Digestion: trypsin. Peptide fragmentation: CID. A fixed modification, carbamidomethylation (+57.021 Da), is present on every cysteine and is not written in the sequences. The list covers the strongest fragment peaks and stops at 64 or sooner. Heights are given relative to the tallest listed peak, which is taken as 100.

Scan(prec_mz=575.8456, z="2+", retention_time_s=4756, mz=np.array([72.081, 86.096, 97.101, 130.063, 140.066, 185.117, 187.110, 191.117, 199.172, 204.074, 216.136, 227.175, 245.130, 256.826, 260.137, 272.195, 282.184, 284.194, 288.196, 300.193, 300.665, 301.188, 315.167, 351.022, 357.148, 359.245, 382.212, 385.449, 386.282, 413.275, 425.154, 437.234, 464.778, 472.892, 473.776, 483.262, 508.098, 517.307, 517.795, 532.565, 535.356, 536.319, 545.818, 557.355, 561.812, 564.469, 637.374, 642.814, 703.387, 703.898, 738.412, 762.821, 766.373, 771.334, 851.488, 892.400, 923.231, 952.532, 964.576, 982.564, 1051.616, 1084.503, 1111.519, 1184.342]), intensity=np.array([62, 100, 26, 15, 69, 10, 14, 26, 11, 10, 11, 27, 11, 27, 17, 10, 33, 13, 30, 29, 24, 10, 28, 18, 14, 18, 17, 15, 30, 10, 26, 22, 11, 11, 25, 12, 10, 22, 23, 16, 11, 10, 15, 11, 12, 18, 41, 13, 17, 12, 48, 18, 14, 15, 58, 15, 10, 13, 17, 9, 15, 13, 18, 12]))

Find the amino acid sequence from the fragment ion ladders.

Converting the precursor at m/z 575.8456 (2+) to neutral mass gives 1149.677 Da.

The y ions, taken from the C-terminus, build up from water plus a proton (19.018):
y(n) 536.319: +517.301 = a gap (residues unknown)
y(n) 637.374: +101.055 = T
y(n) 738.412: +101.038 = T
y(n) 851.488: +113.076 = L/I
y(n) 964.576: +113.088 = L/I
y(n) 1051.616: +87.040 = S
Delta (MH+ - last y): 99.07 = V

From the N-terminus, the b series, with one proton (1.007) as its origin:
b2 187.110: +186.103 = a gap that could be S + V
b3 300.193: +113.083 = L/I
b4 413.275: +113.082 = L/I

Partial sequence: VSLLTT<517.301>. L is written for L/I.

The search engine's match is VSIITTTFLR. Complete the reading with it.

517.301 Da is TFLR, whose residues add up to 517.301.
Whole peptide: calculated 1149.676 Da, measured 1149.677.

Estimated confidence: 99%
Ions assigned: immonium V at 72.081; immonium L/I at 86.096; b2 at 187.110; a3 at 272.195; b3-H2O at 282.184; b3 at 300.193; b4 at 413.275; y9-H2O^2+ at 517.307; y9-NH3^2+ at 517.795; y4 at 536.319; y5 at 637.374; y6 at 738.412; y7 at 851.488; y8 at 964.576; y9 at 1051.616